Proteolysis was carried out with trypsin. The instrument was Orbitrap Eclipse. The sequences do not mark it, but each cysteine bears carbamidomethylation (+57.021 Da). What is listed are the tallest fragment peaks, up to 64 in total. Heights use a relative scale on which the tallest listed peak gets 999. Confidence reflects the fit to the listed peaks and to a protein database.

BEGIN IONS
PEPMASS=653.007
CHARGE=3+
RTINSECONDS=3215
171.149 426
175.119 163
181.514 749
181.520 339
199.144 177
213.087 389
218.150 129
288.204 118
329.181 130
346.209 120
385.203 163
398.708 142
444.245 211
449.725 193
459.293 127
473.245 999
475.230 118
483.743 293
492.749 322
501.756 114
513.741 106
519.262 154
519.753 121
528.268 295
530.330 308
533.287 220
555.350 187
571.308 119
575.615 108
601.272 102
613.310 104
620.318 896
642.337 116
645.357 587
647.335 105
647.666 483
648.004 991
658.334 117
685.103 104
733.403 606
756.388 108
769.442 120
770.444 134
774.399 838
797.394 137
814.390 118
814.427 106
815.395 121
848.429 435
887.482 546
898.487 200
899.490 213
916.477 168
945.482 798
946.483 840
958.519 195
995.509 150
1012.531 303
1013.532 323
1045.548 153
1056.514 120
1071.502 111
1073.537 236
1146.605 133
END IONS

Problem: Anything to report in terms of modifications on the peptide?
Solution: No reportable modification.

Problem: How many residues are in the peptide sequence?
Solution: 17 amino acid residues.

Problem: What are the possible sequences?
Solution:
1) VVKIDVDENPDLSNMLR	high, 99%

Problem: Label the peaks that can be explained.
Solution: y1 = 175.119 | y2 = 288.204 | y4 = 533.287 | y5 = 620.318 | y6 = 733.403 | y7 = 848.429 | y8 = 945.482 | y8 2+ = 473.245 | b2 = 199.144 | b5 = 555.350 | b7 = 769.442 | b8 = 898.487 | b9 = 1012.531 | b9-NH3 = 995.509 | a2 = 171.149 | parent-NH3 3+ = 647.335 | b8 13C = 899.490 | y8 13C = 946.483 | b9 13C = 1013.532